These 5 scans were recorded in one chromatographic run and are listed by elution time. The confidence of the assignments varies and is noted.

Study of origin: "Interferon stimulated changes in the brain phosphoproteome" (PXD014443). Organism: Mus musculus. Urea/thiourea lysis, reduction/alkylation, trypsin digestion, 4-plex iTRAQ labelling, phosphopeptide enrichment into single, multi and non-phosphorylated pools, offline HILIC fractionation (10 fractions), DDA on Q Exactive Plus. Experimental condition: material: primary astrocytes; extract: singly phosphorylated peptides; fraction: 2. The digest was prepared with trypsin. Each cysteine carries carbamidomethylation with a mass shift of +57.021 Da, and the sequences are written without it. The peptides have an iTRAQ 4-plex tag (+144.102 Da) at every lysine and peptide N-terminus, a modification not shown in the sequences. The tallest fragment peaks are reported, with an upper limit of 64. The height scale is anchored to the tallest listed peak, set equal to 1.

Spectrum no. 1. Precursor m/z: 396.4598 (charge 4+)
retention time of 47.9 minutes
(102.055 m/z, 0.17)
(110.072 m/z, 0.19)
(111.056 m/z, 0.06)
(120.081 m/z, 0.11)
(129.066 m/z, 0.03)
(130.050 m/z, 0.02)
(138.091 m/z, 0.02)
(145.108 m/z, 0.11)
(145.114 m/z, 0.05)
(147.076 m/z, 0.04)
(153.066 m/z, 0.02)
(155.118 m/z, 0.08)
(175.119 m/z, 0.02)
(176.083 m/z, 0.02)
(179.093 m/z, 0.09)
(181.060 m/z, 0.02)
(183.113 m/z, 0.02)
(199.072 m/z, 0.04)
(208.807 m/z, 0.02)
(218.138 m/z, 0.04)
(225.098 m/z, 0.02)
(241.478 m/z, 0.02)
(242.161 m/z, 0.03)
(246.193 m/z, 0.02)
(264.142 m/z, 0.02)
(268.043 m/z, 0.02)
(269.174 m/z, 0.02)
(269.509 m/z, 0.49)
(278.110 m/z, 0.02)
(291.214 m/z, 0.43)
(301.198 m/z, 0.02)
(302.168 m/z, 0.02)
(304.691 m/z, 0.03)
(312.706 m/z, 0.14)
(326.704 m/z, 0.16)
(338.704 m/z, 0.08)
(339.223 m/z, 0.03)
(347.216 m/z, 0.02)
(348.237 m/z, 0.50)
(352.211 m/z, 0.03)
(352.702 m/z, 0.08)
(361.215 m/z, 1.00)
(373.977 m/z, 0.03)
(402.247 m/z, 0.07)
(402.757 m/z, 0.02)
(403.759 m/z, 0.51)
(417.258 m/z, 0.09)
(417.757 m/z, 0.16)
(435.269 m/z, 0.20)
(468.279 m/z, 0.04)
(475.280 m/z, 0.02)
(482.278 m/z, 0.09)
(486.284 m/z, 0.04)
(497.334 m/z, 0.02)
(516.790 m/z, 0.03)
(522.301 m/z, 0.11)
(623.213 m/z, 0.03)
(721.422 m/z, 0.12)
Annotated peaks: y1 = 291.214; y2 = 348.237; y3 = 435.269; y3++ = 218.138; y4 = 522.301; b4++ = 326.704; y3-H2O = 417.258; b3-H2O = 497.334; b5-H3PO4 = 721.422; b5-H3PO4++ = 361.215; b6-H3PO4++ = 417.757; b7-H3PO4++ = 482.278; imm. E = 102.055; imm. H = 110.072; intact tag = 145.108
Top candidate: LRTHS[Phospho]IESSGK, highly likely, 95%

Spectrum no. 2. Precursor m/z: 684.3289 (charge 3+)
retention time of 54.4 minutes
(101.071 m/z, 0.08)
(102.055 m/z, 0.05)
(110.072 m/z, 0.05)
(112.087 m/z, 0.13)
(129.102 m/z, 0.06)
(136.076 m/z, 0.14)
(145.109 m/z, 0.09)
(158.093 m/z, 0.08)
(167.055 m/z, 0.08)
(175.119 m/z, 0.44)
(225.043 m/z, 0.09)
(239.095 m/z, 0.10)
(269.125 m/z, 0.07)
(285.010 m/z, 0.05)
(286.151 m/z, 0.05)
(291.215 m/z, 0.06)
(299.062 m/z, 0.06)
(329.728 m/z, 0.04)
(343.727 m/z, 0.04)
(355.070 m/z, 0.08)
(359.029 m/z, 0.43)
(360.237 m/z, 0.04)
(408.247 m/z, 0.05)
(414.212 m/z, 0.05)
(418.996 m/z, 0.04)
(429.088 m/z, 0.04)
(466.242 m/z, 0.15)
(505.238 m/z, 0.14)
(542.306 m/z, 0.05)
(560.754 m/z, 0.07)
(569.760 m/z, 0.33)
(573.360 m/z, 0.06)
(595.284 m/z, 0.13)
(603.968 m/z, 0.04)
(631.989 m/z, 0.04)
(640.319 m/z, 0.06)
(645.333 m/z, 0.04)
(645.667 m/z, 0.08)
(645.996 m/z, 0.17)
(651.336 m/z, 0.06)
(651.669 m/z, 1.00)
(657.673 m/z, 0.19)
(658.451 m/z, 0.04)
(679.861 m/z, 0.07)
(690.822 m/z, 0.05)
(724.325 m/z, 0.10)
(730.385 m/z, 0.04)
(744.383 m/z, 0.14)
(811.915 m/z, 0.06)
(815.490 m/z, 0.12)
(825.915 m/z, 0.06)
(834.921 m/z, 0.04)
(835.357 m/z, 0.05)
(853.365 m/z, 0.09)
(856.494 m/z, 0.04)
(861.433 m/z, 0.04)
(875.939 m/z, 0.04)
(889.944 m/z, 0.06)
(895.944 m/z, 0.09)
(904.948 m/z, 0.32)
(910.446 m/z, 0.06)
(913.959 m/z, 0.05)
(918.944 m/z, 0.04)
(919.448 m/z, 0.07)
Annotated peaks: y1 = 175.119; y3 = 466.242; y4 = 595.284; y5 = 724.325; y6 = 853.365; y7++ = 505.238; y8++ = 569.760; y10++ = 690.822; y1-NH3 = 158.093; y2-NH3 = 286.151; y6-H2O = 835.357; y8-H2O++ = 560.754; y12-H3PO4++ = 861.433; b3-H3PO4 = 573.360; b4-H3PO4++ = 343.727; b5-H3PO4 = 815.490; b5-H3PO4++ = 408.247; b9-H3PO4++ = 679.861; b10-H3PO4++ = 744.383; b11-H3PO4++ = 825.915; b12-H3PO4++ = 889.944; precursor-H3PO4+++ = 651.669; imm. Q = 101.071; imm. E = 102.055; imm. R-NH3 = 112.087; imm. Y = 136.076; intact tag = 145.109
Top candidate: SKS[Phospho]IEEREEEYQR, more likely than not, 70%; alternatively S[Phospho]KSIEEREEEYQR, less likely, 25%
The doubt is over which residue is modified.

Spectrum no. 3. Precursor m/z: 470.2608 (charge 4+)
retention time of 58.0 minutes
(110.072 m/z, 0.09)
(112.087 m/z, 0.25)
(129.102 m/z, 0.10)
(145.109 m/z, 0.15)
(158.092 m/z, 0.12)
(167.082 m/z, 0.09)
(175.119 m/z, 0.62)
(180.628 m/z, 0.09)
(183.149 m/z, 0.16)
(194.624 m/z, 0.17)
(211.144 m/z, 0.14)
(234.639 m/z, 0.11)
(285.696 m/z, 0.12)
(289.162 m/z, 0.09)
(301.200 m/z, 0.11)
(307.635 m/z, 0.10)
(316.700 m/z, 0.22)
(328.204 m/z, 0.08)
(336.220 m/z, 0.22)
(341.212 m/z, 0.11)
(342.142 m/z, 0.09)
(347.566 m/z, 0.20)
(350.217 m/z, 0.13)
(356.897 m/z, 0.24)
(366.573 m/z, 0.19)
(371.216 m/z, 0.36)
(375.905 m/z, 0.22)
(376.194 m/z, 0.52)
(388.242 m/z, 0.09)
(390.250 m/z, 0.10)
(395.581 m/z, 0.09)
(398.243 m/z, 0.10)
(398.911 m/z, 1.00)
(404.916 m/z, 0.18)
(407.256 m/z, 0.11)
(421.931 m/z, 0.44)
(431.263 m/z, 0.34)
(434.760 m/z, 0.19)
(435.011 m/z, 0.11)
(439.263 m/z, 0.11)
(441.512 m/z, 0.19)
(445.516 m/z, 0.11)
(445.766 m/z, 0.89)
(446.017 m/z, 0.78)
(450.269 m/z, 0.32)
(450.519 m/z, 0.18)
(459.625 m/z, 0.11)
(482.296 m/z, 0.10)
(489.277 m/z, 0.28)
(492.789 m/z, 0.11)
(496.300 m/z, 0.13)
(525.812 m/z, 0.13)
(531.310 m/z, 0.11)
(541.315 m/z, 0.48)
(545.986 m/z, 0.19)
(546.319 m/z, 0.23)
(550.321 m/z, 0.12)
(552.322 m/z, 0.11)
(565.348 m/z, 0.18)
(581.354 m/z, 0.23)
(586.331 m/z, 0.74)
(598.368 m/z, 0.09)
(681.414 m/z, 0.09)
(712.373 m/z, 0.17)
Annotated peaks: y1 = 175.119; y2 = 289.162; y3 = 376.194; y4 = 489.277; y5 = 586.331; b2 = 388.242; b2++ = 194.624; b5++ = 350.217; b7+++ = 356.897; b8+++ = 375.905; y1-NH3 = 158.092; y7-H3PO4 = 712.373; y8-H3PO4++ = 492.789; y9-H3PO4++ = 541.315; b2-NH3 = 371.216; b3-NH3++ = 234.639; b4-NH3 = 581.354; b5-H2O = 681.414; b5-H2O++ = 341.212; precursor-H3PO4++++ = 445.766; internal-PL-CO = 183.149; internal-PL = 211.144; imm. R-NH3 = 112.087; intact tag = 145.109; precursor-H3PO4++++ isotope = 446.017
Top candidate: SRPLTPKGS[Phospho]PLSNR, highly likely, 95%

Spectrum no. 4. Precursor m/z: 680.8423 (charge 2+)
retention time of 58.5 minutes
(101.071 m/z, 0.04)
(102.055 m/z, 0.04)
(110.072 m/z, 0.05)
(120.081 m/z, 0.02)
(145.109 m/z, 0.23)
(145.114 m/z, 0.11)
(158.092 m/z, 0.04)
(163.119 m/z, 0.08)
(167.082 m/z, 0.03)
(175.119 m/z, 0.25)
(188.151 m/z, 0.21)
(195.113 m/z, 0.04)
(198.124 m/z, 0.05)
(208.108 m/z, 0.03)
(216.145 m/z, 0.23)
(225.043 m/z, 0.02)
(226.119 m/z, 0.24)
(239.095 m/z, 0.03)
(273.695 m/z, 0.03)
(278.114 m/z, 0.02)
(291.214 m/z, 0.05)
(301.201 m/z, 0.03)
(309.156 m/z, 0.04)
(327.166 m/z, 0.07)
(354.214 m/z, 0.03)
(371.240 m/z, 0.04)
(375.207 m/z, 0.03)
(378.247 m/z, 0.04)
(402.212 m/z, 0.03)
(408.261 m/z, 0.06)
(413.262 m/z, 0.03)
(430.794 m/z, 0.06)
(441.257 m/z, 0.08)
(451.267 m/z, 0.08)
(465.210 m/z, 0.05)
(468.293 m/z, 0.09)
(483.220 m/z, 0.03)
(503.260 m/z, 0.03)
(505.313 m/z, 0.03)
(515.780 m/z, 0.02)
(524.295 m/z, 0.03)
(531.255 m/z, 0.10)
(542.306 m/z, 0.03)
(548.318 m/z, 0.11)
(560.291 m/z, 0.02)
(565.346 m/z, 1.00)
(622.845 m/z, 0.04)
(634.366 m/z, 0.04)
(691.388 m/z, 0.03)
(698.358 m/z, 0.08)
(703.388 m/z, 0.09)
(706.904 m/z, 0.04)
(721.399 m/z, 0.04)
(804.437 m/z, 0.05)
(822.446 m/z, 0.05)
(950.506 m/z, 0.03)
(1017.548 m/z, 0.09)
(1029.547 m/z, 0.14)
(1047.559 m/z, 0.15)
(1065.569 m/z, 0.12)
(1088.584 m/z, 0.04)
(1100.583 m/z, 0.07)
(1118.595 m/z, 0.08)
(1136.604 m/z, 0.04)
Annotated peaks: y1 = 175.119; y3 = 371.240; y4 = 468.293; y5 = 565.346; b1 = 216.145; b3 = 441.257; b4 = 542.306; y1-NH3 = 158.092; y3-NH3 = 354.214; y4-NH3 = 451.267; y5-NH3 = 548.318; y6-H3PO4 = 634.366; y7-H3PO4 = 721.399; y8-H3PO4 = 822.446; y9-H3PO4 = 950.506; y10-H3PO4 = 1047.559; b4-H2O = 524.295; b6-H3PO4 = 698.358; b10-H3PO4 = 1088.584; a1 = 188.151; a3 = 413.262; internal-PP = 195.113; internal-PQ-CO = 198.124; internal-PQ = 226.119; internal-PQT-H2O = 309.156; internal-PQT = 327.166; imm. Q = 101.071; intact tag = 145.109
Top candidate: APQTSS[Phospho]PPPVR, highly likely, 95%

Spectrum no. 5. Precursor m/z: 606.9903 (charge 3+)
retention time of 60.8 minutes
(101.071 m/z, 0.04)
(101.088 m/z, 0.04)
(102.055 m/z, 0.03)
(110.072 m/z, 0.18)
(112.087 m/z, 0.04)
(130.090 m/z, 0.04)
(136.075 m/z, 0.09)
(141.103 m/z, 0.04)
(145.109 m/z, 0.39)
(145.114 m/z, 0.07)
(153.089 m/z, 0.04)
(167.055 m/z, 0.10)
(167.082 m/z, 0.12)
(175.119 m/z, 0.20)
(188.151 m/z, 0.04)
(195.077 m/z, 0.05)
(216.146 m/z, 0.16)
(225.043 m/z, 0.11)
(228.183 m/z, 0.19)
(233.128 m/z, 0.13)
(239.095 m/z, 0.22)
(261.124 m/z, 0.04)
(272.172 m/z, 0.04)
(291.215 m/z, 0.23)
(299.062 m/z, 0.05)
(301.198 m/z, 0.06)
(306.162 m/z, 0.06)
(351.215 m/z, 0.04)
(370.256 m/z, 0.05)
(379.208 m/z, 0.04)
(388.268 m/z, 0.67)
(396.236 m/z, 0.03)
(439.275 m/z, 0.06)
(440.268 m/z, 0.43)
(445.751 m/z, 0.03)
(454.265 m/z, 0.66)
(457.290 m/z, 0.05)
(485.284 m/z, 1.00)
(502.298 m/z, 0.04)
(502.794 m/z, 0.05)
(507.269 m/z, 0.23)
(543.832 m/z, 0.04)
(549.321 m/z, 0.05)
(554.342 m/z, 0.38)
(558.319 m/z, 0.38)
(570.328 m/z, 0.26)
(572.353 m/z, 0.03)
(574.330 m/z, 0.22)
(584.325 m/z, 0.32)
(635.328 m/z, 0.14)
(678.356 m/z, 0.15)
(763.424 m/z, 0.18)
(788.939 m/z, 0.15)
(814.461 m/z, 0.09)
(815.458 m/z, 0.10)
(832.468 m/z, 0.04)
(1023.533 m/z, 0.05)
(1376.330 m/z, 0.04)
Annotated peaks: y1 = 291.215; y2 = 388.268; b1 = 216.146; b2 = 379.208; b3 = 507.269; b4 = 635.328; b5++ = 454.265; b6++ = 502.794; b7++ = 584.325; y2-H2O = 370.256; y3-H3PO4 = 457.290; y4-H3PO4 = 554.342; y6-H3PO4 = 814.461; y7-H3PO4++ = 543.832; b5-NH3++ = 445.751; a1 = 188.151; a2 = 351.215; precursor-H3PO4+++ = 574.330; imm. Q = 101.071; imm. Y = 136.075; intact tag = 145.109
Top candidate: AYQQKPYPS[Phospho]PK, almost certain, 99%